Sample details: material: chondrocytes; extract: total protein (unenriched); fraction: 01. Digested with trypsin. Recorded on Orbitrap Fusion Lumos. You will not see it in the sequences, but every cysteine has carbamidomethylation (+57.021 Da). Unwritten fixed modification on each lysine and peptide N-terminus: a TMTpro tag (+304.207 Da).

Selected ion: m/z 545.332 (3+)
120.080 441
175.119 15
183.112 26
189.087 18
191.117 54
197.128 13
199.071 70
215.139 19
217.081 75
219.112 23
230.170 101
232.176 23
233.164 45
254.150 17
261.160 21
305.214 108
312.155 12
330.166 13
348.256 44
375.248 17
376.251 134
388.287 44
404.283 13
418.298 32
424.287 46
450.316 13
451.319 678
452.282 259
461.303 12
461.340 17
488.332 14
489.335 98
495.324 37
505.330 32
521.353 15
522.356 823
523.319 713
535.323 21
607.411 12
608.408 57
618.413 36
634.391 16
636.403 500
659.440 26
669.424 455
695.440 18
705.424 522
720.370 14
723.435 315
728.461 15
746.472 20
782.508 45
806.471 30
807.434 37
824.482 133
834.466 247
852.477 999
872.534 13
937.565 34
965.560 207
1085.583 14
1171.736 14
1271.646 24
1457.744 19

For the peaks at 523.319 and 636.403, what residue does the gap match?
With a residue mass of 113.084, leucine or isoleucine (L/I) matches the gap of 113.084.

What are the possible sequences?
FAISELFAK (almost certain)

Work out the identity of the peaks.
imm(F) 120.080
internal SE-28 189.087
internal FA-28 191.117
internal SE-18 199.071
internal SE 217.081
internal FA 219.112
internal LF-28 233.164
internal LF 261.160
tag ion 305.214
internal ISE-18 312.155
internal ISE 330.166
a1 424.287
y1 451.319
b1 452.282
a2 495.324
y2-17 505.330
y2 522.356
b2 523.319
a3 608.408
b3 636.403
y3 669.424
a4 695.440
b4-18 705.424
b4 723.435
y4 782.508
a5 824.482
b5-18 834.466
b5 852.477
a6 937.565
b6 965.560